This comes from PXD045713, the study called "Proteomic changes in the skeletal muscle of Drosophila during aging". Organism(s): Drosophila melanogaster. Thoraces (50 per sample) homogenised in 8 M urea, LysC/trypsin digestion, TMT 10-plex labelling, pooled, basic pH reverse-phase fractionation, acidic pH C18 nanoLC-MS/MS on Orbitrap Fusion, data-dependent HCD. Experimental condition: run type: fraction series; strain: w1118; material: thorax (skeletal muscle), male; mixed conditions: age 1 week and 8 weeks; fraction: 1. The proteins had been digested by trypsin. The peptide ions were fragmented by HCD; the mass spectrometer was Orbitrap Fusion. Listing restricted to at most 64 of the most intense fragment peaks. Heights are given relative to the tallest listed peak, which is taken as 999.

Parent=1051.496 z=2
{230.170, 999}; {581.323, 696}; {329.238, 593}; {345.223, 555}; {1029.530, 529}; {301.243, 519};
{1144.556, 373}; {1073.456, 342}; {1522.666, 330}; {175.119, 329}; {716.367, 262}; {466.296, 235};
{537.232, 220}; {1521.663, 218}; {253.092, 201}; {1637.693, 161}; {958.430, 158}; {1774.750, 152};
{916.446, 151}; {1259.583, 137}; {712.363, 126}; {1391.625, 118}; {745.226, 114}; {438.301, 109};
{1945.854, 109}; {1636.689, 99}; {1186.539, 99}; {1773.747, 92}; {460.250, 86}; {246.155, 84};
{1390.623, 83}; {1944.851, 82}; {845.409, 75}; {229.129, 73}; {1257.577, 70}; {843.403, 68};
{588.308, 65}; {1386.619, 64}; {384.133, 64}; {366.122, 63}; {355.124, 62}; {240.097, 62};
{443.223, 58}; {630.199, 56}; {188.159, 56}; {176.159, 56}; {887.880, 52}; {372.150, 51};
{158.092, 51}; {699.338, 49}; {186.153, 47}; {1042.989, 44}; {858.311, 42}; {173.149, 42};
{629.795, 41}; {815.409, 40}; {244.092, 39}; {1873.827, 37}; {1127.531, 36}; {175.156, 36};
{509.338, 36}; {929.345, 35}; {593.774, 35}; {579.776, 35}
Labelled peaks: y1 at 175.119; y2 at 246.155; y3 at 345.223; y4 at 460.250; y5 at 588.308; y6 at 716.367; y7 at 845.409; y8 at 916.446; y9 at 1029.530; y10 at 1144.556; y11 at 1259.583; y12 at 1390.623; y13 at 1521.663; y14 at 1636.689; y15 at 1773.747; b1 at 329.238; b2 at 466.296; b3 at 581.323; b4 at 712.363; b5 at 843.403; b6 at 958.430; b7 at 1073.456; b8 at 1186.539; b8^2 at 593.774; b9 at 1257.577; b10 at 1386.619; y1-17 at 158.092; y2-17 at 229.129; y4-17 at 443.223; y6-17 at 699.338; y10-17 at 1127.531; a1 at 301.243; a2 at 438.301; a5 at 815.409; precursor-17^2 at 1042.989; internal QD at 244.092; internal HD at 253.092; internal QQD at 372.150; internal HDM at 384.133; cleaved tag at 230.170; y12+i at 1391.625; y13+i at 1522.666; y14+i at 1637.693; y15+i at 1774.750
First choice: [TMT6plex]-VHDMMDDIAEQQDVAR 99%
Mods: a TMT 6/10/11-plex tag on the N-terminus
Formula: C83[13C]4H141N24[15N]O31S2
Theoretical neutral mass: 2100.9771 Da
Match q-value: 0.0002
Species: Drosophila melanogaster
Observed mass: 2100.977 Da
Residues the ladder does not order: none